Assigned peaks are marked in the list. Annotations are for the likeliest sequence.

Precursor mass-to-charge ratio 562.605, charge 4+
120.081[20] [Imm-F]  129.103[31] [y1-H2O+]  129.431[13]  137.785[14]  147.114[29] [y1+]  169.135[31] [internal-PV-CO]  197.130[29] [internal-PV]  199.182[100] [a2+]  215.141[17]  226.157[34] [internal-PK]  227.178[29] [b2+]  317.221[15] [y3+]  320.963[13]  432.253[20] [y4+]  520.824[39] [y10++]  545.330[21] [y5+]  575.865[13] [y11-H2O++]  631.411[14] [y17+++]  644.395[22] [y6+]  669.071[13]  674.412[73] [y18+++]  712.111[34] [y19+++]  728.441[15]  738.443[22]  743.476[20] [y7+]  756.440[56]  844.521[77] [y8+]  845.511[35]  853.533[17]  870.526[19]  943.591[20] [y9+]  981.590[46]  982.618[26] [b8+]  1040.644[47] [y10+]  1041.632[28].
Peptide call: LLEFLRPLPKPVTVVLDAVK
Estimated confidence: high, 99%
Close rivals: none
Mods: none
Molecular formula: C108H183N25O26
Monoisotopic mass: 2246.3766 Da
Matched intensity: 71%
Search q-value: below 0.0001
Protein match: Nuclease SbcCD subunit C (GFC01_08195, A0A6N7IQG0)
Order taken from the database: F4-L8, P9-K10, A18-V19

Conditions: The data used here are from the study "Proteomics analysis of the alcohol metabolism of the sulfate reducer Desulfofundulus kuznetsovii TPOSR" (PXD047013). Sample source (organism): Desulfofundulus sp. TPOSR. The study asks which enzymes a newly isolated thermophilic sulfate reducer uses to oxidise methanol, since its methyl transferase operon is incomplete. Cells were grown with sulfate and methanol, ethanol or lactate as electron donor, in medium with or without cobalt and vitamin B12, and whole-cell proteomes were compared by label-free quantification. Sample conditions: strain: TPOSR (DSM 110707); genome: GCF_011393055.1; material: cells; treatment: lactate (20 mM) as electron donor; time: mid-exponential phase. Digestion of the proteins employed trypsin. Fragmentation was carried out by HCD, with Orbitrap Exploris 480 as the instrument.